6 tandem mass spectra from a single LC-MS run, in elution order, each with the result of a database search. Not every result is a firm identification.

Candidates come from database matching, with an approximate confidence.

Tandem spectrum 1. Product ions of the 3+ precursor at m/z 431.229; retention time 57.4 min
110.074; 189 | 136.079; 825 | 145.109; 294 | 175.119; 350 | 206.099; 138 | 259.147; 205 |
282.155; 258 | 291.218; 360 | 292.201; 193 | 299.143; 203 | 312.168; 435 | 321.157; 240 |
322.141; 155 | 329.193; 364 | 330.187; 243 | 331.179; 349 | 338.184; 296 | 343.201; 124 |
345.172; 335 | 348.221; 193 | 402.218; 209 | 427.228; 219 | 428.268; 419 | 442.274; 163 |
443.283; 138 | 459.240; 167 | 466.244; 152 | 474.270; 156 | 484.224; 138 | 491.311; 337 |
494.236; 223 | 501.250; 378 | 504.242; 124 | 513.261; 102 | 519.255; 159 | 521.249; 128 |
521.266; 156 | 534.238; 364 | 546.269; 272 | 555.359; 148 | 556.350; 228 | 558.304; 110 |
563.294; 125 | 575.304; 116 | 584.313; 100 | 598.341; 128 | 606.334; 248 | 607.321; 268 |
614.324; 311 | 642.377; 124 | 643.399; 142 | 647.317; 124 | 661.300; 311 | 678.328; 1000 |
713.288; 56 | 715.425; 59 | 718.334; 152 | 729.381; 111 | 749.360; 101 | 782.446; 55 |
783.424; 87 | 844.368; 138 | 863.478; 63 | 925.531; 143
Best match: [iTRAQ4plex]-FRDDLYYR (prob. 75%)
Fragment matches: 175.119 -> y1, 338.184 -> y2, 501.250 -> y3, 614.324 -> y4, 844.368 -> y6, 282.155 -> b3++, 678.328 -> b4, 321.157 -> y2-NH3, 484.224 -> y3-NH3, 546.269 -> b3-NH3, 661.300 -> b4-NH3, 136.079 -> imm Y, 145.109 -> tag ion

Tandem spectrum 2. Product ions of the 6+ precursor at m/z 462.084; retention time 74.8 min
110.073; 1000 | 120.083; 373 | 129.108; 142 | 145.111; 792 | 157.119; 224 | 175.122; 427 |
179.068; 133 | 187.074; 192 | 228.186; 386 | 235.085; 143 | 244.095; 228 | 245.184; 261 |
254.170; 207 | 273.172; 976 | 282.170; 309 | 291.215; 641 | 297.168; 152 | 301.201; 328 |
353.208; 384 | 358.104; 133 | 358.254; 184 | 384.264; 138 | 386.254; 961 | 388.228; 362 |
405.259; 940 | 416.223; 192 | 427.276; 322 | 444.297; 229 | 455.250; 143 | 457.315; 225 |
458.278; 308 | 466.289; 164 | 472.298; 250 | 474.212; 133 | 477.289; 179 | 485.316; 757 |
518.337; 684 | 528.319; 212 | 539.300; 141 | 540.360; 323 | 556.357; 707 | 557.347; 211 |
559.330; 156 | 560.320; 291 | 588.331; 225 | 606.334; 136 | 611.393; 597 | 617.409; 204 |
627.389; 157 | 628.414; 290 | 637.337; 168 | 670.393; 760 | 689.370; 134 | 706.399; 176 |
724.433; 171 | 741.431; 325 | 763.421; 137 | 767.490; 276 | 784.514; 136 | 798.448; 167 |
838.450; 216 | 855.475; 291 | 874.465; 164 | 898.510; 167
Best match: [iTRAQ4plex]-HALEGFK[iTRAQ4plex]TANHDQDMGVAIIRR (prob. 90%)
Modified residues: an iTRAQ 4-plex tag on the N-terminus and an iTRAQ 4-plex tag on K7
Elemental formula: C114[13C]6H195N37[15N]2O34S
Bond coverage: 9 of 21
Organism: Acidithiobacillus ferrooxidans
Fragment matches: 175.122 -> y1, 444.297 -> y3, 628.414 -> y5, 784.514 -> y7, 458.278 -> y8++, 637.337 -> y11++, 282.170 -> b1, 353.208 -> b2, 466.289 -> b3, 427.276 -> y3-NH3, 540.360 -> y4-NH3, 611.393 -> y5-NH3, 767.490 -> y7-NH3, 254.170 -> a1, 559.330 -> internal K[iTRAQ4plex]TAN, 606.334 -> internal EGFK[iTRAQ4plex], 110.073 -> imm H, 120.083 -> imm F

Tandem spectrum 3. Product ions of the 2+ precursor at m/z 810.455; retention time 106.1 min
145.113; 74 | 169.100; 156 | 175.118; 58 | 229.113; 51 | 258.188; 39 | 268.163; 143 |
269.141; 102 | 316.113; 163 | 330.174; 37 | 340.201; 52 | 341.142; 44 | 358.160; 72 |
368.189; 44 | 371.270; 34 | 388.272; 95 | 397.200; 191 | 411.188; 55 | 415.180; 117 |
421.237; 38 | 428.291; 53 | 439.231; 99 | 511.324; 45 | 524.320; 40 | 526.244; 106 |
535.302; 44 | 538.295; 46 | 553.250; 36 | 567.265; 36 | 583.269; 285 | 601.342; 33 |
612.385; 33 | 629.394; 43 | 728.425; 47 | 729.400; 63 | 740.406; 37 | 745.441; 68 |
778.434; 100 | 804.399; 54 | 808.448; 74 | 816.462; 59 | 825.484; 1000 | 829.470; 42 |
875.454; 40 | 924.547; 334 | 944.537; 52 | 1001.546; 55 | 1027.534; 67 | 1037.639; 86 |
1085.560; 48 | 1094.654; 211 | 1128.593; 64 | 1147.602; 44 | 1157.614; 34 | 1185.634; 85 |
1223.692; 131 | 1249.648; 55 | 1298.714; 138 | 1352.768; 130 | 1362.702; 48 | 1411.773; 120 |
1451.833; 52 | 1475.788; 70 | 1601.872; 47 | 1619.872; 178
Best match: [iTRAQ4plex]-LLGTM[Oxidation]QAPVAGFVR (prob. 90%)
Modified residues: an iTRAQ 4-plex tag on the N-terminus and oxidation on M5
Elemental formula: C70[13C]3H122N19[15N]O19S
Bond coverage: 7 of 13
Organism: Acidithiobacillus ferrooxidans
Fragment matches: 175.118 -> y1, 745.441 -> y7, 816.462 -> y8, 944.537 -> y9, 1249.648 -> y12, 1362.702 -> y13, 258.188 -> b1, 371.270 -> b2, 428.291 -> b3, 875.454 -> b7, 1185.634 -> y12-CH4SO, 1298.714 -> y13-CH4SO, 511.324 -> b4-H2O

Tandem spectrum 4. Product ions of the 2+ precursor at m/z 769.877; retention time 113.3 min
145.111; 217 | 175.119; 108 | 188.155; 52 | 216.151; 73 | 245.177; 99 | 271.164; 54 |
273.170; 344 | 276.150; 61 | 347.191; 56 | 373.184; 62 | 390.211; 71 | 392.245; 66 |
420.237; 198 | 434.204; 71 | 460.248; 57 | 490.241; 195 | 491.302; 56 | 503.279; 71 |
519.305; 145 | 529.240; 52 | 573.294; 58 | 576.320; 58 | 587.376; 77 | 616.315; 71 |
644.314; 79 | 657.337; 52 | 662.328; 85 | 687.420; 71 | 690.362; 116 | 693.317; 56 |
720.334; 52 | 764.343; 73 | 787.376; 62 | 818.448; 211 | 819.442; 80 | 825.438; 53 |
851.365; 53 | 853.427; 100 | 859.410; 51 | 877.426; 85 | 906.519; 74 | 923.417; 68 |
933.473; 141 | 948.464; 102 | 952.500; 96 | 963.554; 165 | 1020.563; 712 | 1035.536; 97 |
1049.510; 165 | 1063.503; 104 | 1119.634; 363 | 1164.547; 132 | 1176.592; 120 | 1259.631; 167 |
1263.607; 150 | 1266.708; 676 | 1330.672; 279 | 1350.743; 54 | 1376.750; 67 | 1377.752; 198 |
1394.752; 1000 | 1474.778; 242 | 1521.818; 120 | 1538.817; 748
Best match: [iTRAQ4plex]-MVDTALAMMGQAR (prob. 90%)
Modified residues: an iTRAQ 4-plex tag on the N-terminus
Elemental formula: C60[13C]3H111N18[15N]O19S3
Bond coverage: 8 of 12
Fragment matches: 175.119 -> y1, 693.317 -> y6, 764.343 -> y7, 877.426 -> y8, 948.464 -> y9, 1049.510 -> y10, 1164.547 -> y11, 1263.607 -> y12, 276.150 -> b1, 490.241 -> b3, 662.328 -> b5, 644.314 -> b5-H2O

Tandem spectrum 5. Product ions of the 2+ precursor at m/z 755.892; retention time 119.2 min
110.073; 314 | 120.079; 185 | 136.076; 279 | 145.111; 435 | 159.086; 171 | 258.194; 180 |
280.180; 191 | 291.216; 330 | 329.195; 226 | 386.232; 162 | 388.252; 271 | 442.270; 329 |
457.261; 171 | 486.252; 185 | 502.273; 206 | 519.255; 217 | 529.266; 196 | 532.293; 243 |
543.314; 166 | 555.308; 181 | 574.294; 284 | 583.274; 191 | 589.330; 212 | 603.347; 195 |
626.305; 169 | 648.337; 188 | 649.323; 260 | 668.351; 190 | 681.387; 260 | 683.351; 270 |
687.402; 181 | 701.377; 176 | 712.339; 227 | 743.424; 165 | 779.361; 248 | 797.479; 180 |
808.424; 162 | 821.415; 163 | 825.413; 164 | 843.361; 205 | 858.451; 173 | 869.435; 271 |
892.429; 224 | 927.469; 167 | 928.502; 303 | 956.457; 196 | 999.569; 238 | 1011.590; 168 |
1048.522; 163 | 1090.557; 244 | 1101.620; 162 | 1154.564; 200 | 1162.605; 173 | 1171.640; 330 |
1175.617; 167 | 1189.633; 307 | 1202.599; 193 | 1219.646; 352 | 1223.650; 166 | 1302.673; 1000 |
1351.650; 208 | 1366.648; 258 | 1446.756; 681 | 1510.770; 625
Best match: [iTRAQ4plex]-M[Oxidation]GYAMELILGPR (prob. 90%)
Modified residues: an iTRAQ 4-plex tag on the N-terminus and oxidation on M1
Elemental formula: C64[13C]3H111N16[15N]O18S2
Bond coverage: 7 of 11
Organism: Acidithiobacillus ferrooxidans
Fragment matches: 329.195 -> y3, 442.270 -> y4, 797.479 -> y7, 999.569 -> y9, 1219.646 -> y11, 583.274 -> b4, 843.361 -> b6, 136.076 -> imm Y, 145.111 -> tag ion

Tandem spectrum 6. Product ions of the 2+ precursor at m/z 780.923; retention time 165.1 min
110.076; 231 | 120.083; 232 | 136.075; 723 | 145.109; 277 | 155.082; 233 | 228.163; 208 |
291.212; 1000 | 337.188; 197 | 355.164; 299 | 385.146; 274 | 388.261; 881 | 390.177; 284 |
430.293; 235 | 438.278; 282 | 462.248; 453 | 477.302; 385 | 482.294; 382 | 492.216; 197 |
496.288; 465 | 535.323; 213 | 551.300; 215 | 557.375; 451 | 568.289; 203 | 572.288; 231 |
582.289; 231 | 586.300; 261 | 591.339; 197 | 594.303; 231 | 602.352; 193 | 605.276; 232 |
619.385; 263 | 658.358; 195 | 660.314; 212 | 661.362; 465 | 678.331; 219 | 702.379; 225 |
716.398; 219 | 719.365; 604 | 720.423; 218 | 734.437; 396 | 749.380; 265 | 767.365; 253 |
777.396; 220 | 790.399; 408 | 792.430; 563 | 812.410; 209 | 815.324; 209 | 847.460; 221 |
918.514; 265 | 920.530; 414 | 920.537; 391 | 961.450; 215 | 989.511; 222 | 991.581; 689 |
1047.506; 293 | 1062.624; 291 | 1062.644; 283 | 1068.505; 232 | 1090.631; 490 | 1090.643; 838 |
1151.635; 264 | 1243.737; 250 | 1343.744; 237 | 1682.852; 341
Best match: unassigned

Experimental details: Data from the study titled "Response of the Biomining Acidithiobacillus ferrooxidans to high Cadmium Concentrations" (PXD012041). The sample originates from Acidithiobacillus ferrooxidans ATCC 53993. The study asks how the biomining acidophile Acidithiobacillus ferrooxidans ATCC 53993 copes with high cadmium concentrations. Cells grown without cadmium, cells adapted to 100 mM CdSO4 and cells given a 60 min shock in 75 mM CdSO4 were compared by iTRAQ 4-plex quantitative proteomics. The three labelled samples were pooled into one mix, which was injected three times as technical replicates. Cells washed, sonicated; proteins precipitated, reduced (TCEP), alkylated (MMTS), trypsin-digested, iTRAQ 4-plex labelled (114 control, 115 adapted 100 mM CdSO4, 116 75 mM CdSO4 shock), pooled; nanoLC C18 250 min gradient, TripleTOF 5600 IDA. Sample details: strain: ATCC 53993; material: cells; itraq mix: control (114), adapted to 100 mM CdSO4 (115), 60 min shock in 75 mM CdSO4 (116). For digestion, trypsin was used. Spectra were acquired on TripleTOF 5600.